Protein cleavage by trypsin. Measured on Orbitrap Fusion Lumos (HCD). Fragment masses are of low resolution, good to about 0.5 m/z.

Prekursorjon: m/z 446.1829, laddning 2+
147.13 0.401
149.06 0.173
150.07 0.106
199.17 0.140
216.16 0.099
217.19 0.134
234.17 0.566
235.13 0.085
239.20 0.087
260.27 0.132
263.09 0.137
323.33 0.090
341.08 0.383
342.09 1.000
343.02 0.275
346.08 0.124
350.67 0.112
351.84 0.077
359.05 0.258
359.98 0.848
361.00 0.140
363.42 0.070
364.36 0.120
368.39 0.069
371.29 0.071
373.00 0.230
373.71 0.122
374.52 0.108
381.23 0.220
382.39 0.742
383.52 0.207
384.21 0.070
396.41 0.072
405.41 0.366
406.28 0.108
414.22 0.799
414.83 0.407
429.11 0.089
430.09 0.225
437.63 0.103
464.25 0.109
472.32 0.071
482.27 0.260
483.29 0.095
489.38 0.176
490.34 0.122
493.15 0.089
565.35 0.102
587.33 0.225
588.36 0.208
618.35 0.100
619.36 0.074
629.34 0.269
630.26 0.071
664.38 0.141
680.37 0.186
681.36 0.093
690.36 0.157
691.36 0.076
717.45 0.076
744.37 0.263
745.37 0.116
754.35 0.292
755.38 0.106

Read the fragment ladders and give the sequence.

The 2+ precursor ion, m/z 446.1829, has neutral mass 890.351 Da.

y ladder, read from the C-terminal end, beginning with water plus a proton (19.018):
y1 147.13: +128.11 = K/Q
y2 234.17: +87.04 = S
y3 381.23: +147.06 = F
y4 482.27: +101.04 = T
y5 629.34: +147.07 = a gap consistent with F, or M(+15.99)
y6 744.37: +115.03 = D
Subtracting the last y ion from MH+: 146.99 = a gap consistent with F, or M(+15.99)

Together the steps give [146.99]D[147.07]TFS(K/Q), with each open stretch written as its mass.

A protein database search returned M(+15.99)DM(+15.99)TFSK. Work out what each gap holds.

The gap of 146.99 is M(+15.99), calculated 147.035.
The gap of 147.07 is M(+15.99), calculated 147.035.
Total: 890.351 Da calculated, 890.351 Da from the precursor.

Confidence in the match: high
Ions assigned:
147.13  y1
234.17  y2
381.23  y3
482.27  y4
629.34  y5
744.37  y6
263.09  b2
216.16  y2-H2O
464.25  y4-H2O
493.15  b4-H2O
483.29  y4 iso1
745.37  y6 iso1